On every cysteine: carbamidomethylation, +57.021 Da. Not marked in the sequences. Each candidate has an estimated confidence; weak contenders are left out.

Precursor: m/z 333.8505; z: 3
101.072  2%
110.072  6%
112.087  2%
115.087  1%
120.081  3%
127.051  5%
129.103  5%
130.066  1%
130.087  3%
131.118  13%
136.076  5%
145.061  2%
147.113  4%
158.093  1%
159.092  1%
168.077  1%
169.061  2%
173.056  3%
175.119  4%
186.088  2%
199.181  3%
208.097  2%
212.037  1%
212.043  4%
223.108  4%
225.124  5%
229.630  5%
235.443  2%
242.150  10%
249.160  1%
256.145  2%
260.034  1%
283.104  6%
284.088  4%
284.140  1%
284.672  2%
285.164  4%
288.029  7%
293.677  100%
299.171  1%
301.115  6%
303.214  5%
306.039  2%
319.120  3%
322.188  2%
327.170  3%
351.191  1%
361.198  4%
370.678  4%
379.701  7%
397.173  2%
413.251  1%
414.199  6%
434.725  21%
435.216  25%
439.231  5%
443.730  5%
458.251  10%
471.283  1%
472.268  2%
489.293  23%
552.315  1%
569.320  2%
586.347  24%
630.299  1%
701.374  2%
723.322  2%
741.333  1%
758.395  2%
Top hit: LQGDPWRK
ID confidence: confident, 99%
Modifications: none | Elemental formula: C45H70N14O12 | Mass error: -0.1 ppm | Explained intensity: 70% | Cleavages seen: 7 of 7 | Organism: Homo sapiens | Precursor neutral mass: 998.530 Da
Identified fragments: imm. Q = 101.072, imm. R-NH3 = 112.087, y1-H2O = 129.103, y1-NH3 = 130.087, internal GD-CO = 145.061, y1 = 147.113, internal QG-CO = 158.093, imm. W = 159.092, internal GD = 173.056, internal QG = 186.088, b2-NH3 = 225.124, b2 = 242.150, internal PW-CO = 256.145, internal PW = 284.140, y4-NH3^2+ = 285.164, y4^2+ = 293.677, b3 = 299.171, internal QGD = 301.115, y2 = 303.214, y5^2+ = 351.191, y6^2+ = 379.701, b4-NH3 = 397.173, b4 = 414.199, y7-H2O^2+ = 434.725, y7-NH3^2+ = 435.216, y7^2+ = 443.730, y3-H2O = 471.283, y3-NH3 = 472.268, y3 = 489.293, y4-NH3 = 569.320, y4 = 586.347, y5 = 701.374, y6 = 758.395

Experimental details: The material is from Homo sapiens. Sample details: strain: U2OS; material: cells; method: Q Exactive HF; fraction: F4. The sample was digested using trypsin. Peptides were fragmented with HCD.